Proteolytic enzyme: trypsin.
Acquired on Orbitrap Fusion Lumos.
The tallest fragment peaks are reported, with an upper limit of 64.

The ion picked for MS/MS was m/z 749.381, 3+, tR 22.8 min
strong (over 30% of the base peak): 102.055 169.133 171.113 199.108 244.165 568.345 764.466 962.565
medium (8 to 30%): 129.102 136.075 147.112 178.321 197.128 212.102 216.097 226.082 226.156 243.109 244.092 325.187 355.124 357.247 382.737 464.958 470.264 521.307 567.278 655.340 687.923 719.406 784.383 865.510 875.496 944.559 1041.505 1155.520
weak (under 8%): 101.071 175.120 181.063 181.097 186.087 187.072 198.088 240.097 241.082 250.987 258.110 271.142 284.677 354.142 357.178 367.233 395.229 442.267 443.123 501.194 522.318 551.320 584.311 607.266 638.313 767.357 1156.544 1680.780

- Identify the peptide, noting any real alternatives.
  1. LGLGENAEEQNEPTPVPNLPK 99%

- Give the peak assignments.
  Q immonium (101.071); E immonium (102.055); y1-H2O (129.102); y1 (147.112); int PV-CO (169.133); b2 (171.113); int PT-H2O (181.097); int NA (186.087); int GE (187.072); int PV (197.128); int PT (199.108); int PN (212.102); int EN-CO (216.097); int EN-H2O (226.082); y2-H2O (226.156); int EQ-H2O (240.097); int QN (243.109); int EN (244.092); y2 (244.165); int EQ (258.110); y5++ (284.677); int PNL (325.187); int GLGE (357.178); y3 (357.247); y7++ (382.737); int PTPV (395.229); a5 (442.267); b5 (470.264); int EEQN (501.194); int PVPNL (521.307); y5-NH3 (551.320); b6-NH3 (567.278); y5 (568.345); b7-NH3 (638.313); b7 (655.340); y7 (764.466); b8-NH3 (767.357); b8 (784.383); y8 (865.510); y9-H2O (944.559); y9 (962.565); b11 (1155.520)

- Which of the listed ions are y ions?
  y1, y2, y3, y5, y7, y8 and y9.

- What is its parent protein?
  Regulator of chromosome condensation isoform X1 (rcc1.S, A0A8J0UI60), residues 343 to 363 (not unique: other genes encoding it, 1).

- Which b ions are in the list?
  b2, b5, b7, b8 and b11.

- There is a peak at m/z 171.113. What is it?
  That's b2 at m/z 171.113, in other words the first 2 residues (LG), charge 1+.